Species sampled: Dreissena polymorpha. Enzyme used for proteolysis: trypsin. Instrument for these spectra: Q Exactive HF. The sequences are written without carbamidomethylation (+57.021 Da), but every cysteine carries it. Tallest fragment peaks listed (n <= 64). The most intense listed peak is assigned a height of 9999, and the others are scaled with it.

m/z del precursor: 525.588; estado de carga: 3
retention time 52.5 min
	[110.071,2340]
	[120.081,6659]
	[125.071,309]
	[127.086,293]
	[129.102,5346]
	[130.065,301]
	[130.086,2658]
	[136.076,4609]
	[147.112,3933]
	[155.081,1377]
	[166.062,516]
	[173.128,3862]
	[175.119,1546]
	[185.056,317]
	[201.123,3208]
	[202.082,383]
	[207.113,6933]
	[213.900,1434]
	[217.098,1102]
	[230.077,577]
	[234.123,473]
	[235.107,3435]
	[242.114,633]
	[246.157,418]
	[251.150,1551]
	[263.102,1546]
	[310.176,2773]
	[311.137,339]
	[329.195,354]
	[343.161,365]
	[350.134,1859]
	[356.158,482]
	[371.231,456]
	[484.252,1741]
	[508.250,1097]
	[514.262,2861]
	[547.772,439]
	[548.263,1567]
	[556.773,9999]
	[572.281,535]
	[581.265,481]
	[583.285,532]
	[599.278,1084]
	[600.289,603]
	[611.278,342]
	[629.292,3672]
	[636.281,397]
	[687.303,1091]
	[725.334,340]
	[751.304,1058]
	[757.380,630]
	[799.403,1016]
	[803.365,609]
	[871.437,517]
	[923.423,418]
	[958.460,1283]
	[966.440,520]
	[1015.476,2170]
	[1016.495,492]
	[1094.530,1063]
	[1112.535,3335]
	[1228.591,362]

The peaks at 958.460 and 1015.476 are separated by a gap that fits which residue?
The gap equals 57.016 and corresponds to glycine (G), which has a residue mass of 57.021.

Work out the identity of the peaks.
y1 +K at 147.11; y2 +Y at 310.18; y4 +GF at 514.26; y5 +N[Deamidated] at 629.29; y6 +K at 757.38; y7 +N at 871.44; y8 +S at 958.46; y9 +G at 1015.48; y9(2+) at 508.25; y10 +P at 1112.54; y10(2+) at 556.77; b2 +IS at 201.12; y1-18 at 129.10; y1-17 at 130.09; y10-18 at 1094.53; y10-18(2+) at 547.77; y10-17(2+) at 548.26; b6-18 at 599.28; a2 at 173.13; int(PG-28) at 127.09; int(PG) at 155.08; int(SN) at 202.08; int(SF-28) at 207.11; int(SF-18) at 217.10; int(SF) at 235.11; int(PGS) at 242.11; int(FD) at 263.10; int(FY) at 311.14; int(SFD) at 350.13; int(PGSN) at 356.16; int(PGSNK) at 484.25; imm F at 120.08; imm Y at 136.08

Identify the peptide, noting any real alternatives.
ISFDPGSNKN[Deamidated]GFYK
Match confidence: confident, 99%

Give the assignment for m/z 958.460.
The ion y8 gives the peak at m/z 958.460; it corresponds to the last 8 residues (SNKNGFYK), charge 1+.

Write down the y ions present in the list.
y1, y2, y4, y5, y6, y7, y8, y9 and y10.

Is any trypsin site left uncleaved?
1 skipped, after K9.

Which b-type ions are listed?
b2.